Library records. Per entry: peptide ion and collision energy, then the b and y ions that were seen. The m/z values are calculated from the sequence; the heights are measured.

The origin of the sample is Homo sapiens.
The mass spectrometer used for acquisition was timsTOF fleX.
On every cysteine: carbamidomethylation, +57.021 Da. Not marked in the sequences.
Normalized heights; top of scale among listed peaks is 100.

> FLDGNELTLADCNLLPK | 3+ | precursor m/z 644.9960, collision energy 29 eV
244.166 29 y2
376.187 7 b3
430.221 40 y7++
465.739 45 y8++
470.334 13 y4
522.281 80 y9++
584.377 55 y5
676.294 45 b6
744.407 45 y6
789.378 22 b7
859.434 100 y7
890.425 6 b8
930.471 59 y8
1003.509 31 b9
1043.555 43 y9
1074.547 6 b10
1144.603 24 y10
1189.573 6 b11
1257.687 25 y11
1463.647 13 b13
1576.731 34 b14

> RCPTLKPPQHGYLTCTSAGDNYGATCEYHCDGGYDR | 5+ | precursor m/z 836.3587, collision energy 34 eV
290.146 48 y2
427.239 50 b7++
567.252 37 y5
628.324 47 b5
636.241 35 y10++
682.279 60 y6
716.256 84 y11++
718.367 33 b12++
756.419 15 b6
766.780 54 y12++
774.909 50 b13++
802.299 36 y13++
825.433 61 b14++
830.809 63 y14++
905.448 58 b15++
912.341 58 y15++
955.972 50 b16++
969.362 46 y16++
979.369 21 y8
999.488 27 b17++
1026.876 41 y17++
1035.006 100 b18++
1055.387 46 y18++
1063.517 40 b19++
1090.905 39 y19++
1121.031 70 b20++
1134.421 34 y20++
1184.945 40 y21++

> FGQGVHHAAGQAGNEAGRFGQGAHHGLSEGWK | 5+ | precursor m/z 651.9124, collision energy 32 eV
333.192 58 y2
382.185 100 b7++
390.177 44 b4
390.214 72 y3
417.704 53 b8++
457.230 75 y8++
489.246 52 b5
525.759 65 y9++
545.763 69 b11++
589.789 88 y11++
606.288 56 y5
626.305 54 b6
653.818 20 y12++
719.372 68 y6
731.335 22 b15++
776.394 49 y7
873.414 22 b18++
897.943 52 y17++
905.438 79 b9
913.453 55 y8
962.459 53 b10
962.464 38 y18++
975.459 75 b20++
1019.486 54 y19++
1047.996 50 y20++
1083.515 65 y21++
1090.518 19 b11
1103.518 55 b23++
1247.092 68 y25++

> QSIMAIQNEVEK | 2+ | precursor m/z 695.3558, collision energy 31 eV
329.182 71 b3
375.224 17 y3
460.222 40 b4
504.266 20 y4
531.260 68 b5
618.309 36 y5
644.344 72 b6
746.368 80 y6
772.402 68 b7
859.452 100 y7
930.489 44 y8
1061.530 70 y9
1174.614 8 y10
1261.646 42 y11

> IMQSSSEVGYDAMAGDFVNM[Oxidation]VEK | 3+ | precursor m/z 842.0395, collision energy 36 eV
547.254 56 b5
563.266 57 y10++
628.786 47 y11++
636.302 59 y5
664.305 100 y12++
735.371 52 y6
763.329 39 b7
862.398 7 b8
881.395 33 y16++
882.439 14 y7
919.419 20 b9
945.916 37 y17++
997.466 8 y8
1054.487 39 y9
1082.482 15 b10
1125.525 41 y10
1140.493 41 y21++
1197.509 8 b11
1256.565 26 y11
1268.546 77 b12

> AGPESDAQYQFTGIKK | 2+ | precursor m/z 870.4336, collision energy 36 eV
546.361 89 y5
756.316 100 b8
821.488 94 y7
984.551 72 y8
1047.438 91 b10
1112.610 85 y9
1183.647 89 y10
1385.706 34 y12